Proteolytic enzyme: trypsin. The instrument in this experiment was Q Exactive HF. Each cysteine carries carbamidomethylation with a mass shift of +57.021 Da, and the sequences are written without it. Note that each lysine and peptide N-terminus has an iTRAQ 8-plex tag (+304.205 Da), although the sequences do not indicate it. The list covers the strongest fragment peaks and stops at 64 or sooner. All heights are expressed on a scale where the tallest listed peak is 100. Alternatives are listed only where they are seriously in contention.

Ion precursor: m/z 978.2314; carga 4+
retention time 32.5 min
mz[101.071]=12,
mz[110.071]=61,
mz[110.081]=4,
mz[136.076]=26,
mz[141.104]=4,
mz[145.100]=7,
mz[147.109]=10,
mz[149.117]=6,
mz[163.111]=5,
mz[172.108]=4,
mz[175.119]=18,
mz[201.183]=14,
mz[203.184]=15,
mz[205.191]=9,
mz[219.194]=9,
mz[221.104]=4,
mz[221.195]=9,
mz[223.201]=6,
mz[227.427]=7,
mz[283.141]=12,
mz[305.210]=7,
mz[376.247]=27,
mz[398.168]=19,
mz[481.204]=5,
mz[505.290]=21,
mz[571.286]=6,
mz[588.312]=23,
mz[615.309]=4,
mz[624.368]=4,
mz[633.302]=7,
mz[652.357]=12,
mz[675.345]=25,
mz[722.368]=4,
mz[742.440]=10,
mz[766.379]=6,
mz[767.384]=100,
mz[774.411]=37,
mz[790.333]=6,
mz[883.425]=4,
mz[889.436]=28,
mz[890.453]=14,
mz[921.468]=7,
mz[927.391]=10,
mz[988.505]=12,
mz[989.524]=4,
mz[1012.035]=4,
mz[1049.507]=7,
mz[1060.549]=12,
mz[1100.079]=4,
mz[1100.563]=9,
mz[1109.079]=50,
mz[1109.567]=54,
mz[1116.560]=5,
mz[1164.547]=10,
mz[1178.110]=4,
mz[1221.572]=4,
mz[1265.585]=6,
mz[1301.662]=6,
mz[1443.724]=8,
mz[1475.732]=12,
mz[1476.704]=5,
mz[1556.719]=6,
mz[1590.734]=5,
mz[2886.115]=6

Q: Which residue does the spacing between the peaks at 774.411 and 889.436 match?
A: They sit 115.025 apart, and that matches aspartate (D) (residue mass 115.027).

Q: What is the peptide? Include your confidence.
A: AEFDPGQDTYQHPPKDSSGQQVDVSPTSQR
P(correct): 0.99

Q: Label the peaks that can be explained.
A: 101.071 [imm(Q)] | 110.071 [imm(H)] | 136.076 [imm(Y)] | 175.119 [y1] | 283.141 [internal PGQ] | 376.247 [b1] | 398.168 [internal DPGQ] | 505.290 [b2] | 571.286 [y5-NH3] | 588.312 [y5] | 624.368 [a3] | 652.357 [b3] | 675.345 [y6] | 742.440 [internal PPKD] | 767.384 [b4] | 774.411 [y7] | 889.436 [y8] | 921.468 [b6] | 988.505 [y9] | 1012.035 [y16(2+)] | 1049.507 [b7] | 1060.549 [y17(2+)] | 1100.079 [y18-H2O(2+)] | 1100.563 [y18-NH3(2+)] | 1109.079 [y18(2+)] | 1116.560 [y10] | 1164.547 [b8] | 1265.585 [b9] | 1301.662 [y12] | 1475.732 [y14] | 1556.719 [b11] | 1590.734 [y15]

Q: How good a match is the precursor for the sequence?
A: Error -1.6 ppm vs. calculated m/z 978.2329.